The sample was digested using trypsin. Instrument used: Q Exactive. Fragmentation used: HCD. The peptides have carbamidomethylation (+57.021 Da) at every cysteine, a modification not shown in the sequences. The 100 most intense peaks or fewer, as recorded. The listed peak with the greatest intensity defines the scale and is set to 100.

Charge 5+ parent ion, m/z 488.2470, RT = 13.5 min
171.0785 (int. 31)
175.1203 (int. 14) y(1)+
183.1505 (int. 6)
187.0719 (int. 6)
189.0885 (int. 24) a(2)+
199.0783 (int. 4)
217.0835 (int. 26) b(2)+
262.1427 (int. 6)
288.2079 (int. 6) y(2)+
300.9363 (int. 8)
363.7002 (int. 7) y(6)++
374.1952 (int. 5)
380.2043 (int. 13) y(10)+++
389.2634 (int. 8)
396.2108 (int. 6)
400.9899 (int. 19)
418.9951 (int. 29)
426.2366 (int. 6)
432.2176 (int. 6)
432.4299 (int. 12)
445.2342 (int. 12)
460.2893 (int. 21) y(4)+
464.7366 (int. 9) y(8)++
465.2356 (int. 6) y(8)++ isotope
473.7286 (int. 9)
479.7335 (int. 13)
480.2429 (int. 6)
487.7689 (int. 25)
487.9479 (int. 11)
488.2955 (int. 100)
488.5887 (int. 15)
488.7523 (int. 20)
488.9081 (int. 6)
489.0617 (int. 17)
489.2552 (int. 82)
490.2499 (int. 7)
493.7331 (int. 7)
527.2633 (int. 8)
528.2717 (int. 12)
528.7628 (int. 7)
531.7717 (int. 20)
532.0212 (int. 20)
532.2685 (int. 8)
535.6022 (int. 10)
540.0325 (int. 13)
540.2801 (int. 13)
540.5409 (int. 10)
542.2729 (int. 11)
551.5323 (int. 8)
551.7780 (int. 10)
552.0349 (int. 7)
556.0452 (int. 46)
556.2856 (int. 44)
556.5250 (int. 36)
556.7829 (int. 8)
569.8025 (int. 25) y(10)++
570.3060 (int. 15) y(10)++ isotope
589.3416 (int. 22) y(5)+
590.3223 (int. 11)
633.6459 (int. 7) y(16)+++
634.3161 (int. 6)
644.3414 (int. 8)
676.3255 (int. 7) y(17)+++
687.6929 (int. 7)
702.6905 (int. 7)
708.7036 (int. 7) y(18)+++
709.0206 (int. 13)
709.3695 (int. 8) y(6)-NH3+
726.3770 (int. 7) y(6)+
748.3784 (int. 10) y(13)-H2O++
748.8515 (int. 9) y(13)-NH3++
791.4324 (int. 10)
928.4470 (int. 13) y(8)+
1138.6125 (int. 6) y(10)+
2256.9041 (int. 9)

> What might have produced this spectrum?
1) TDPPKTHM[+15.9949]THHPISDHEATLR (98%)

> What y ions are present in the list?
y1, y2, y4, y5, y6, y8, y10, y16, y17 and y18.